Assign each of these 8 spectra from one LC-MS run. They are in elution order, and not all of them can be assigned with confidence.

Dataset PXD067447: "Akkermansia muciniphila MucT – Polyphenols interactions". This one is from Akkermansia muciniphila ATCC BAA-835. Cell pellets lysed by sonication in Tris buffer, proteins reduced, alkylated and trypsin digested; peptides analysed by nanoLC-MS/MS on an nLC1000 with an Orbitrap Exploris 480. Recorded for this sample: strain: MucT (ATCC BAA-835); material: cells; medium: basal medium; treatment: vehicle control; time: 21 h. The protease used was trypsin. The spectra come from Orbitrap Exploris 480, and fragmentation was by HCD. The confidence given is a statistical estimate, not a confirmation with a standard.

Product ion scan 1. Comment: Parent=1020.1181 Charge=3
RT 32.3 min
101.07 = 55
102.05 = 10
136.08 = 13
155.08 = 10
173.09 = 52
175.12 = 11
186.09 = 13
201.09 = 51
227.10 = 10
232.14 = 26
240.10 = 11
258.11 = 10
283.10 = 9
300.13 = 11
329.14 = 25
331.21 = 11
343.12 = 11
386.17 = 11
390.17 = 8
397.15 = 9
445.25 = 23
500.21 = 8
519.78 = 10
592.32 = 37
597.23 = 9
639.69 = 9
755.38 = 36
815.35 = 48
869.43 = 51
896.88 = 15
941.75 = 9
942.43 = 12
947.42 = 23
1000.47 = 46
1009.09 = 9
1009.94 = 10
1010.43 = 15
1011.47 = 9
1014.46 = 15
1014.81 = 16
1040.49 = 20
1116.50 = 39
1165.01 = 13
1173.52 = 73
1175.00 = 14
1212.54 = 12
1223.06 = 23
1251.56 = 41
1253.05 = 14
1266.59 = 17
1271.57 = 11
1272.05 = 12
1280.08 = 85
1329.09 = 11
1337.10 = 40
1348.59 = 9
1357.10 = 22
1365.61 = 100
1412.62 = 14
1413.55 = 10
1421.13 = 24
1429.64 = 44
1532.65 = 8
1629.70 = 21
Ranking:
- AEQGNGGVNGRPEYP(ox)CVGT(-h2o)ACMNYFNVGR - 0.20
- AEQGNGGVNGRPEYPCVGT(-h2o)ACM(ox)NYFNVGR - 0.20
- something else - 0.60
What each peak is (first sequence):
| m/z | ion |
|---|---|
| 1365.61 | y(26)++ |
| 1280.08 | y(24)++ |
| 1173.52 | y(21)++ |
| 101.07 | Imm-Q |
| 173.09 | a(2) |
| 201.09 | b(2) |
| 869.43 | y(7) |
| 815.35 | y(15)++ |
| 1000.47 | y(8) |
| 1429.64 | b(14) |
| 1251.56 | y(23)++ |
| 1337.10 | y(25)++ |
| 1116.50 | y(20)++ |
| 592.32 | y(5) |
| 755.38 | y(6) |
| 232.14 | y(2) |
| 329.14 | b(3) |
| 1421.13 | y(27)-NH3++ |
| 1223.06 | y(22)++ |
| 445.25 | y(4) |
| 1357.10 | y(26)-NH3++ |
| 1629.70 | y(15) |
| 1040.49 | b(11) |
| 1266.59 | b(13) |
| 896.88 | y(16)++ |
| 1010.43 | y(18)++ isotope |
| 1412.62 | b(14)-NH3 |
| 186.09 | int QG |
| 136.08 | Imm-Y |
| 1165.01 | y(21)-NH3++ |
| 331.21 | y(3) |
| 386.17 | b(4) |
| 175.12 | y(1) |
| 240.10 | int EQ-H2O |
| 1271.57 | y(24)-NH3++ |
| 300.13 | int QGN |
| 155.08 | int T(-h2o)A |
| 1009.94 | y(18)++ |
| 102.05 | Imm-E |
| 258.11 | int EQ |
| 227.10 | int PE |
| 597.23 | b(7)-NH3 |
| 500.21 | b(5) |
| 390.17 | int PEY |

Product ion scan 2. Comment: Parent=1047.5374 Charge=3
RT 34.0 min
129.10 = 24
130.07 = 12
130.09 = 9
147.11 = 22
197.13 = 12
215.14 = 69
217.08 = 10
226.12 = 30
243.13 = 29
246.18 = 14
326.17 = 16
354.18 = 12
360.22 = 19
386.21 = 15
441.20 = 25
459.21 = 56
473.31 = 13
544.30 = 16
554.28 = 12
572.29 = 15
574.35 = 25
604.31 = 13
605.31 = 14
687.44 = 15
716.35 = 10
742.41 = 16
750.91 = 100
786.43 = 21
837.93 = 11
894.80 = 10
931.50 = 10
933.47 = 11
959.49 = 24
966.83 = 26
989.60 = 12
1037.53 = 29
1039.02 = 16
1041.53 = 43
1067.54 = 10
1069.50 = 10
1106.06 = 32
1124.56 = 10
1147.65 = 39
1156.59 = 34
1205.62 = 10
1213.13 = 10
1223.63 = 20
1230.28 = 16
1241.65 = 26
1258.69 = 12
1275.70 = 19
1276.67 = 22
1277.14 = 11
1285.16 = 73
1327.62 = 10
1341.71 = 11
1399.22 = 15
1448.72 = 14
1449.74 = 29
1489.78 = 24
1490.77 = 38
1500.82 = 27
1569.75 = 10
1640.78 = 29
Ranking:
- EITDISGLTHGVGWCAPQQGTC(pam)KLTLNVK - 0.75
- something else - 0.25
What each peak is:
| m/z | ion |
|---|---|
| 750.91 | y(13)++ |
| 1285.16 | y(24)++ |
| 215.14 | a(2) |
| 459.21 | b(4) |
| 1041.53 | precursor-H2O+++ |
| 1147.65 | y(10) |
| 1156.59 | y(21)++ |
| 1106.06 | y(20)++ |
| 226.12 | int PQ |
| 1037.53 | y(19)++ |
| 243.13 | b(2) |
| 1449.74 | y(27)++ |
| 1640.78 | b(16) |
| 1500.82 | y(13) |
| 966.83 | y(27)+++ |
| 1241.65 | y(23)++ |
| 574.35 | y(5) |
| 441.20 | b(4)-H2O |
| 959.49 | y(17)++ |
| 129.10 | y(1)-H2O |
| 147.11 | y(1) |
| 786.43 | y(14)++ |
| 1223.63 | b(12) |
| 1275.70 | y(11) |
| 360.22 | y(3) |
| 326.17 | b(3)-H2O |
| 742.41 | y(13)-NH3++ |
| 544.30 | a(5) |
| 572.29 | b(5) |
| 1399.22 | y(26)++ |
| 687.44 | y(6) |
| 246.18 | y(2) |
| 1448.72 | b(14)-H2O |
| 473.31 | y(4) |
| 1258.69 | y(11)-NH3 |
| 554.28 | b(5)-H2O |
| 354.18 | int PQQ |
| 1341.71 | y(25)++ |
| 837.93 | y(15)++ |
| 1124.56 | b(11) |
| 1067.54 | b(10) |
| 1205.62 | b(12)-H2O |
| 1213.13 | y(22)++ |
| 716.35 | b(7) |
| 217.08 | int TD |
| 1569.75 | b(15) |
| 130.09 | y(1)-NH3 |

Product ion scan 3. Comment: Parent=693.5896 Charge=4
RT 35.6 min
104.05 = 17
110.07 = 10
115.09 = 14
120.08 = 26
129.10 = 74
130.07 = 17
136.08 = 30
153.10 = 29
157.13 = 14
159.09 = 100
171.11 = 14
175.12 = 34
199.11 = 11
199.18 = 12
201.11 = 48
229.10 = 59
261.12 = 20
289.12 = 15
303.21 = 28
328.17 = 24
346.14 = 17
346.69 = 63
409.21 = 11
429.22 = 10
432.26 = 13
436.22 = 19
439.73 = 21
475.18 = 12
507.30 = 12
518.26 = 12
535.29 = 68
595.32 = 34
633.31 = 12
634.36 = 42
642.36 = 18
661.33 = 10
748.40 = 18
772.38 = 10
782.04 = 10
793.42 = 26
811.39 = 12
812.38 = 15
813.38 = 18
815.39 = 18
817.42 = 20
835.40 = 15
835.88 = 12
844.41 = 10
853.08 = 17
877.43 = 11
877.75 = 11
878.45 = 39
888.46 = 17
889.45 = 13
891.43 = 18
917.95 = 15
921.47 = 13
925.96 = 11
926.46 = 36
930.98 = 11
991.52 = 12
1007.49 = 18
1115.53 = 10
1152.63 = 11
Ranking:
- KGSYVVNCAIT(-h2o)PM(ox)VSLCEWPYEKR - 0.50
- KGSYVVNCAITPM(ox)VS(-h2o)LCEWPYEKR - 0.30
- something else - 0.20
What each peak is (first sequence):
| m/z | ion |
|---|---|
| 159.09 | Imm-W |
| 535.29 | b(5) |
| 346.69 | y(5)++ |
| 634.36 | b(6) |
| 878.45 | y(6) |
| 595.32 | y(4) |
| 175.12 | y(1) |
| 136.08 | Imm-Y |
| 303.21 | y(2) |
| 439.73 | y(6)++ |
| 436.22 | b(4) |
| 748.40 | b(7) |
| 1007.49 | y(7) |
| 104.05 | Imm-M |
| 432.26 | y(3) |
| 507.30 | a(5) |
| 518.26 | b(10)++ |

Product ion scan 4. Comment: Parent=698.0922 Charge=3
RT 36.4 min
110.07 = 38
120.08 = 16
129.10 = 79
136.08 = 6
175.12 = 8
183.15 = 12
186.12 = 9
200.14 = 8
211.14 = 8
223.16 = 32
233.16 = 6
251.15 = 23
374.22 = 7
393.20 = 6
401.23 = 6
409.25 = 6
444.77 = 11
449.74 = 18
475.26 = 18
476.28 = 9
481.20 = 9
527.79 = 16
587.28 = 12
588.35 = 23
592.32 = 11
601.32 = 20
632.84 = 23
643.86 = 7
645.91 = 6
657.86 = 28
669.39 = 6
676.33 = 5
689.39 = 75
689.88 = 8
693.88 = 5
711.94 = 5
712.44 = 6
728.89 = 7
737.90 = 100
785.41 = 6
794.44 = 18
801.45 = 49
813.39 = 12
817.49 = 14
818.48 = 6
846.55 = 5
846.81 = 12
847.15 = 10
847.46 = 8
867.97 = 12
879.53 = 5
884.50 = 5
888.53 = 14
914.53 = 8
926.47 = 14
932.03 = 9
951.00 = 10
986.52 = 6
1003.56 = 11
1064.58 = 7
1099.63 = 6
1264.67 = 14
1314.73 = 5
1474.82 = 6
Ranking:
- EAAKLGVPLLGKIPLDISTR with an M+1 precursor - 0.90
What each peak is:
| m/z | ion |
|---|---|
| 801.45 | y(7) |
| 175.12 | y(1) |
| 914.53 | y(8) |
| 401.23 | y(7)++ |
| 669.39 | b(7) |
| 712.44 | y(13)++ isotope |
| 645.91 | b(13)++ |
| 879.53 | b(9) |
| 711.94 | y(13)++ |

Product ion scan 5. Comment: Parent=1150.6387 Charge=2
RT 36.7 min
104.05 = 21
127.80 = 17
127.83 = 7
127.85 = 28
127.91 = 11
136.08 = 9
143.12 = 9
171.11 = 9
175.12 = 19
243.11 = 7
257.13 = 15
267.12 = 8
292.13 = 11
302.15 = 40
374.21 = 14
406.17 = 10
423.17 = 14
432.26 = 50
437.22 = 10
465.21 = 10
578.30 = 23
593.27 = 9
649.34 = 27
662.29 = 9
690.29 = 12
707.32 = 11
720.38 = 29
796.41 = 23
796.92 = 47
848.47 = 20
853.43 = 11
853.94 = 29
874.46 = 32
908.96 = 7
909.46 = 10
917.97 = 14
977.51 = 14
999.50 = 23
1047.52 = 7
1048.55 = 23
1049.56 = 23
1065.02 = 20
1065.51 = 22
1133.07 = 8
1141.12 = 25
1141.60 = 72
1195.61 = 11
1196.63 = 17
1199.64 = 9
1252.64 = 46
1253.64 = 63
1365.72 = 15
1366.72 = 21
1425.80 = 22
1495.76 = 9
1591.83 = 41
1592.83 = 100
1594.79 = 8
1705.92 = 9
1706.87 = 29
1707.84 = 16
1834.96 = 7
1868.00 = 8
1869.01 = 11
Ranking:
- MRFPKVDIIPISALNGDGISR with an M+1 precursor - 0.65
- something else - 0.35
What each peak is:
| m/z | ion |
|---|---|
| 432.26 | y(4) |
| 874.46 | b(7) |
| 1141.12 | precursor-H2O++ |
| 1425.80 | y(14) |
| 104.05 | Imm-M |
| 175.12 | y(1) |
| 1869.01 | b(17) isotope |
| 1199.64 | y(12) |
| 1868.00 | b(17) |

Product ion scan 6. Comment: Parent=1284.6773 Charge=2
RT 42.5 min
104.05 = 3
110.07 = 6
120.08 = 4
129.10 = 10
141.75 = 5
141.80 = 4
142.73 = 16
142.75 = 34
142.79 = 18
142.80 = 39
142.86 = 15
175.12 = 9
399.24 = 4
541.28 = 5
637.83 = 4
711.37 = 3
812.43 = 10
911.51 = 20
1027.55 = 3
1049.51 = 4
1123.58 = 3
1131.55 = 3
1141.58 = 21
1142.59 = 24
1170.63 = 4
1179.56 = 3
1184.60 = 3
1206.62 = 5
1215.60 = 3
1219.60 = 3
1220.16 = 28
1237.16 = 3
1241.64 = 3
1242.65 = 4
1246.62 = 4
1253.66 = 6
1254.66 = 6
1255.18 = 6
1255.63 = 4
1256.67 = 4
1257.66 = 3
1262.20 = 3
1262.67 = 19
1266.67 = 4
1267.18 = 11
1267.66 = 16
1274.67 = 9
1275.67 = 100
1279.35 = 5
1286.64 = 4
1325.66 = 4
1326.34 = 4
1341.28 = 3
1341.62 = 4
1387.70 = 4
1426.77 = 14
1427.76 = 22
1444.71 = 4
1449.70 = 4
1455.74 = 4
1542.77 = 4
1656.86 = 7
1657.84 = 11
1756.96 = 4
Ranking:
- ELRNAVETLDVITSDVTGIHATGR with an M+1 precursor - 0.65
- ELRN(deam)AVETLDVITSDVTGIHATGR - 0.10
- something else - 0.25
What each peak is (first sequence):
| m/z | ion |
|---|---|
| 1275.67 | precursor-NH3++ |
| 1142.59 | b(10) isotope |
| 1141.58 | b(10) |
| 911.51 | y(9) |
| 1426.77 | y(14) |
| 812.43 | b(7) |
| 175.12 | y(1) |
| 1656.86 | b(15) |
| 110.07 | Imm-H |
| 541.28 | y(5) |
| 399.24 | b(3) |
| 1123.58 | b(10)-H2O |

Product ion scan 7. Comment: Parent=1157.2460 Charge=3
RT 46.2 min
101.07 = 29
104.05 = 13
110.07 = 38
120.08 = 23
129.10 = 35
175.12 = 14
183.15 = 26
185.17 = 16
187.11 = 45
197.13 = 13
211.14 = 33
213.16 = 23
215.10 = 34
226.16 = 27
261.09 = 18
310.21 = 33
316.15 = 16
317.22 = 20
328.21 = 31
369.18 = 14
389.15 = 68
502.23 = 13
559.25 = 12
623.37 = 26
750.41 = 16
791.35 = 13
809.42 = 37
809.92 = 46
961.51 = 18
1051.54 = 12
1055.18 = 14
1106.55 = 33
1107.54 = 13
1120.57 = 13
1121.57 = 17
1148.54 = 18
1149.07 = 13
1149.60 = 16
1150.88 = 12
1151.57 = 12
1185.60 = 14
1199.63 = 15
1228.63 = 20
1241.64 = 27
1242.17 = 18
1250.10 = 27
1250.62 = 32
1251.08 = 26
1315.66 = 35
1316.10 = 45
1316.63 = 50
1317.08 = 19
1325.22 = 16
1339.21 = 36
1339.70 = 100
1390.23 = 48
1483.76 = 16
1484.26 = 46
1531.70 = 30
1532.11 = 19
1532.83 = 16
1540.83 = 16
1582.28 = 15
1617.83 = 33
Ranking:
- MEQLGMTPVLQ(deam)GYVGFVPSDFQENVRIDGLK with an M+1 precursor - 0.90
What each peak is:
| m/z | ion |
|---|---|
| 1339.70 | y(24)++ |
| 389.15 | b(3) |
| 1390.23 | y(25)++ |
| 809.92 | y(14)++ isotope |
| 1484.26 | y(27)++ |
| 809.42 | y(14)++ |
| 129.10 | y(1)-H2O |
| 1617.83 | y(14) |
| 310.21 | int PVL |
| 1531.70 | b(14)-NH3 |
| 101.07 | Imm-Q |
| 1241.64 | y(22)++ |
| 120.08 | Imm-F |
| 317.22 | y(3) |
| 261.09 | b(2) |
| 104.05 | Imm-M |
| 1120.57 | y(20)++ |
| 502.23 | b(4) |
| 791.35 | b(7) |
| 559.25 | b(5) |

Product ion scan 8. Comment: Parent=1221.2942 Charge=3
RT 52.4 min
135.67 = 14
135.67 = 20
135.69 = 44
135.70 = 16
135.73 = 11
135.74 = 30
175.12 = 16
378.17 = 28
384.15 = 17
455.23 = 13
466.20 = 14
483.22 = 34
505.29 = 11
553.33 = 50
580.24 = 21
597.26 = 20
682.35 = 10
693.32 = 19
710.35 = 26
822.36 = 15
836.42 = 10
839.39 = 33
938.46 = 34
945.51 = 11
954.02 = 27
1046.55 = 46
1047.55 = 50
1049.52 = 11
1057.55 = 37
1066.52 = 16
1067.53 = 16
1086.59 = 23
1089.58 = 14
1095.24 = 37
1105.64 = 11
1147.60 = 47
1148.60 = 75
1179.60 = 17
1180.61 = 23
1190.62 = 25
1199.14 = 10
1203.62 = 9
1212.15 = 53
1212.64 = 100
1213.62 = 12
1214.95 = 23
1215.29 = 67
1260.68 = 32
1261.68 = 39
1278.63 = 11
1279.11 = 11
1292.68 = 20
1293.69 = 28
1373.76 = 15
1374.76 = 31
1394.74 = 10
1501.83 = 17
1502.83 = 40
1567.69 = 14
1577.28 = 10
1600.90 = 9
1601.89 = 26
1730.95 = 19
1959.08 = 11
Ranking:
- YVDIPLQHISDNMLDAMQRVTDGNYIRTLLR with an M+1 precursor - 0.55
- something else - 0.45
What each peak is:
| m/z | ion |
|---|---|
| 1148.60 | b(10)-H2O |
| 1215.29 | precursor-NH3+++ |
| 553.33 | y(9)++ |
| 1095.24 | y(28)+++ |
| 378.17 | b(3) |
| 954.02 | y(16)++ |
| 1190.62 | y(20)++ |
| 1214.95 | precursor-H2O+++ |
| 175.12 | y(1) |
| 1105.64 | y(9) |
| 945.51 | y(16)-NH3++ |